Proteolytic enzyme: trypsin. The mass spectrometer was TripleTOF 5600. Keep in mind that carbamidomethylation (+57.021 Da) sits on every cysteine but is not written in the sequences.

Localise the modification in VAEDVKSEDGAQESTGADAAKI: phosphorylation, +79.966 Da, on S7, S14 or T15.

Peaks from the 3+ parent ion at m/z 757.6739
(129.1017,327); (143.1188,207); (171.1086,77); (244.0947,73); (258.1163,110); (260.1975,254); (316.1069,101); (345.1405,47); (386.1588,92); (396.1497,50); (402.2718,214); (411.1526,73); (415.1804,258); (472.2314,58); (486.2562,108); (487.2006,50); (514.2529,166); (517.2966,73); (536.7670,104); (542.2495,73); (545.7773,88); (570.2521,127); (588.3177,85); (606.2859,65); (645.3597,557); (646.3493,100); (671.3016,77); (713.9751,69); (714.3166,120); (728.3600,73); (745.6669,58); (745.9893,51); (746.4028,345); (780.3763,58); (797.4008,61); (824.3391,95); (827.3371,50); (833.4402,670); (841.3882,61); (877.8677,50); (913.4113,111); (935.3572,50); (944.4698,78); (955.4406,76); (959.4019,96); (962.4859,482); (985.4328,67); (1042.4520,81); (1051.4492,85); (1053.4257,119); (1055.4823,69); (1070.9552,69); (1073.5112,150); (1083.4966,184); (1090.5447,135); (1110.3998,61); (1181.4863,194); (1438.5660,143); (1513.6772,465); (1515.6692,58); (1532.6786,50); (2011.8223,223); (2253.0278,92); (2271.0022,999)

VAEDVKS(ph)EDGAQESTGADAAKI, modified at S7. When tested against y9 at 833.4402, y10 at 962.4859 and b11 at 1181.4863, the placement at S7 holds and the placement at S14 does not. Fits S7, not T15: y8 at 746.4028, y9 at 833.4402 and y10 at 962.4859.

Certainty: 99%
Ions assigned: y2 at 260.1975 | y4 at 402.2718 | y5 at 517.2966 | y7 at 645.3597 | y8 at 746.4028 | y9 at 833.4402 | y10 at 962.4859 | y11 at 1090.5447 | y11^2 at 545.7773 | b4 at 415.1804 | b5 at 514.2529 | b9 at 1053.4257 | b11 at 1181.4863 | b13 at 1438.5660 | b17^2 at 877.8677 | b18^2 at 935.3572 | b20 at 2011.8223 | y10-18 at 944.4698 | y11-17 at 1073.5112 | y11-18^2 at 536.7670 | y20-17^2 at 1042.4520 | b9-98 at 955.4406 | b11-98 at 1083.4966 | b11-98^2 at 542.2495 | b12-98^2 at 606.2859 | b14-98^2 at 714.3166 | a2 at 143.1188 | a5 at 486.2562 | precursor at 2271.0022 | int(DGA) at 244.0947 | int(QES) at 345.1405